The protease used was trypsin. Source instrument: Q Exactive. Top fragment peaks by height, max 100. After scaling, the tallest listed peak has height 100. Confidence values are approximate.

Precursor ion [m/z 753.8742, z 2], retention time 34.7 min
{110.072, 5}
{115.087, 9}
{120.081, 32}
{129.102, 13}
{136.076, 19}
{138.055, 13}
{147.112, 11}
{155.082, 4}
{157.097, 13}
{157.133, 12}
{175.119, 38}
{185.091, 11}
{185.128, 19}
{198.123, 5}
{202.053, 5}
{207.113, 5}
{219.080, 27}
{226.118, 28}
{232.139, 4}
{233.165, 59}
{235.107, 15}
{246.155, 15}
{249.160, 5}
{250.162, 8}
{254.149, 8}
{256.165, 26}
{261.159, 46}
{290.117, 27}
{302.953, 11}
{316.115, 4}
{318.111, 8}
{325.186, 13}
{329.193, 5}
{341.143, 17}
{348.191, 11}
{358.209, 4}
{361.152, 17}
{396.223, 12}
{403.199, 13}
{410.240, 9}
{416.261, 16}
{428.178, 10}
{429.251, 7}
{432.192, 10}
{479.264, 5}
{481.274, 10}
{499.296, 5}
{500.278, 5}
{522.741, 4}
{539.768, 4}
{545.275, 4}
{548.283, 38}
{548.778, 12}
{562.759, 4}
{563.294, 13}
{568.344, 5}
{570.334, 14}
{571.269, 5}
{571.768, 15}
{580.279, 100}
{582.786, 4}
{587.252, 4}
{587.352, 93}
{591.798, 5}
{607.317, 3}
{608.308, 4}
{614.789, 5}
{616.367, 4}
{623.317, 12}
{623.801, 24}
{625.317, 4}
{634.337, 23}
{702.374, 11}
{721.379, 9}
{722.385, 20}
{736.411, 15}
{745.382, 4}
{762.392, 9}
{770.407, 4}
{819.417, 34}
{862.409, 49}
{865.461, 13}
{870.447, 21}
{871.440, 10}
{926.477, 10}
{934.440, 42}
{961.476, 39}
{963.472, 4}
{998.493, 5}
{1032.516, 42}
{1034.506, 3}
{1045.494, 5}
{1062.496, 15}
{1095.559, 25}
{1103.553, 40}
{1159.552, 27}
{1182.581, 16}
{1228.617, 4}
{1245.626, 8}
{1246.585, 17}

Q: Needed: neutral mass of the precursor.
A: From (m/z − 1.00728) × 2 we get 1505.734 Da.

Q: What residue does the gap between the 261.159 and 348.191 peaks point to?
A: Gap: 87.032 | Match: serine (S) | Residue mass: 87.032

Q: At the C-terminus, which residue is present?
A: R (arginine).

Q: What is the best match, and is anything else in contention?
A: IFSPQDGQAM(ox)GLAR
Reliability: 0.99

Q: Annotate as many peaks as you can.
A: Imm-F = 120.081, y1 = 175.119, a2 = 233.165, y2 = 246.155, b2 = 261.159, PQD internal = 341.143, b3 = 348.191, y4 = 416.261, SPQD internal = 428.178, y5-CH4SO = 499.296, y11-CH4SO++ = 548.283, y5 = 563.294, y6-CH4SO = 570.334, y11-H2O++ = 571.269, y11-NH3++ = 571.768, y11++ = 580.279, y12-CH4SO++ = 591.798, y12-H2O++ = 614.789, y12++ = 623.801, y6 = 634.337, y7 = 762.392, y8 = 819.417, y9-CH4SO = 870.447, y9 = 934.440, y10 = 1062.496, y11-CH4SO = 1095.559, y11 = 1159.552, y12-CH4SO = 1182.581, y12 = 1246.585

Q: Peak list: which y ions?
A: y1, y2, y4, y5, y6, y7, y8, y9, y10, y11 and y12.

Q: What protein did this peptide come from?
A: Fused isobutyryl-CoA mutase (mcm, Q0RDH2), residues 173 to 186.

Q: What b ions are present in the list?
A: b2 and b3.